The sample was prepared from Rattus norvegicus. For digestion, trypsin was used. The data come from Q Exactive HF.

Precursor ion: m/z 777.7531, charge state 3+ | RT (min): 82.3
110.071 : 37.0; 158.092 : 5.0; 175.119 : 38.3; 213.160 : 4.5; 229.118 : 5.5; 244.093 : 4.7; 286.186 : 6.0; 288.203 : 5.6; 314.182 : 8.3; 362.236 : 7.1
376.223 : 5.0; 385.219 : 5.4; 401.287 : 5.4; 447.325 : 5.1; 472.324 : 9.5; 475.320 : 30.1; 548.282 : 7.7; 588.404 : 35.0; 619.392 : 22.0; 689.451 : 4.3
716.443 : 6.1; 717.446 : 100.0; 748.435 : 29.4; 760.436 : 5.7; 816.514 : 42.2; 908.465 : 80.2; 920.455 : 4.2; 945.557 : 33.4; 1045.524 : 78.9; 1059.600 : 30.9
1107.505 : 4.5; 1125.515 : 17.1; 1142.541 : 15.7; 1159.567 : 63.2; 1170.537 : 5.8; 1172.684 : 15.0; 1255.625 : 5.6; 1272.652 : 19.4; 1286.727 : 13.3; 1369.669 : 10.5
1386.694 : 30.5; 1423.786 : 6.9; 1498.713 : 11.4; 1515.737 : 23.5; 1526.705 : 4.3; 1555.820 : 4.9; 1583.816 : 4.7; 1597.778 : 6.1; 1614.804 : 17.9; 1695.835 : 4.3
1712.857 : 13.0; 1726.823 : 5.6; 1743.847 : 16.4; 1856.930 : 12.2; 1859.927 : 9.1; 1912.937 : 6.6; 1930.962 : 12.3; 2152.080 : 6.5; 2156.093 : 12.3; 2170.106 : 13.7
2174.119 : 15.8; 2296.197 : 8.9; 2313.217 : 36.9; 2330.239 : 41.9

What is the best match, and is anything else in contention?
1. (tmtpro)-GIIEVENLNHC(cam)EFALLR (almost certain, 99%)

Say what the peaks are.
110.071: imm H
158.092: y1-NH3
175.119: y1
229.118: internal EV
244.093: internal EN
288.203: y2
362.236: b1
401.287: y3
447.325: a2
472.324: y4
475.320: b2
588.404: b3
619.392: y5
689.451: a4
717.446: b4
748.435: y6
816.514: b5
908.465: y7
920.455: y15-NH3++
945.557: b6
1045.524: y8
1059.600: b7
1142.541: y9-NH3
1159.567: y9
1172.684: b8
1255.625: y10-NH3
1272.652: y10
1286.727: b9
1369.669: y11-NH3
1386.694: y11
1423.786: b10
1498.713: y12-NH3
1515.737: y12
1555.820: a11
1583.816: b11
1597.778: y13-NH3
1614.804: y13
1695.835: b12-NH3
1712.857: b12
1726.823: y14-NH3
1743.847: y14
1856.930: y15
1859.927: b13
1912.937: b14-H2O
1930.962: b14

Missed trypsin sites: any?
No, none.

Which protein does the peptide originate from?
Neuronal-specific septin-3 (Septin3, Q9WU34), residues 285 to 301; the same sequence is also encoded elsewhere (other genes: 1).